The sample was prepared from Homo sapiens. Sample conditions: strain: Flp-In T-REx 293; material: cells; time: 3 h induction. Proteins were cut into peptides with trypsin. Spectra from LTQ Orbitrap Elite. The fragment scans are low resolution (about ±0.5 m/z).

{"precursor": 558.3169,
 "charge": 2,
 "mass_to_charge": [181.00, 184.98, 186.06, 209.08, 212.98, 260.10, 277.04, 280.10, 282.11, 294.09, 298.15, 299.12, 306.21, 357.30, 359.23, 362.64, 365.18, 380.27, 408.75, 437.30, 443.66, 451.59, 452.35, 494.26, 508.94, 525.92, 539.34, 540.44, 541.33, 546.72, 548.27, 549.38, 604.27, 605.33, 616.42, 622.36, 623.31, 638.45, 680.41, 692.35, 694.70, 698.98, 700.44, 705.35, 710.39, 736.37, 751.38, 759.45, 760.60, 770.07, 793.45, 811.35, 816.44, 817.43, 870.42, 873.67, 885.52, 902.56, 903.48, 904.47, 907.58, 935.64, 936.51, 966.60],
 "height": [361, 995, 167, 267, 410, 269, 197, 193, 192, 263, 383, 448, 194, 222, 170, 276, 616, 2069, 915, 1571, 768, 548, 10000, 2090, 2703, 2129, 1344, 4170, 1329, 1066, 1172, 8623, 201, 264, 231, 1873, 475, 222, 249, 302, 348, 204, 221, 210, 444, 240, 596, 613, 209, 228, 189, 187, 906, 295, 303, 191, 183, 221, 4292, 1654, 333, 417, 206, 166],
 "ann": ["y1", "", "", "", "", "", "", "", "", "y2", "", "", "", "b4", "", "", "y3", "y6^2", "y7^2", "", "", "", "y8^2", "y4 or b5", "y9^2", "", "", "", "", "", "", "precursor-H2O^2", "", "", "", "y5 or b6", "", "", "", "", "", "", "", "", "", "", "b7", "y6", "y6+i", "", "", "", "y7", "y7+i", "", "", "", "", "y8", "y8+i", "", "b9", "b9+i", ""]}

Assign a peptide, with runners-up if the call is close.
1. VISGHQEALR(+6.02) 99%

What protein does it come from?
Malonyl-CoA-acyl carrier protein transacylase, mitochondrial (MCAT, Q8IVS2), residues 237 to 246.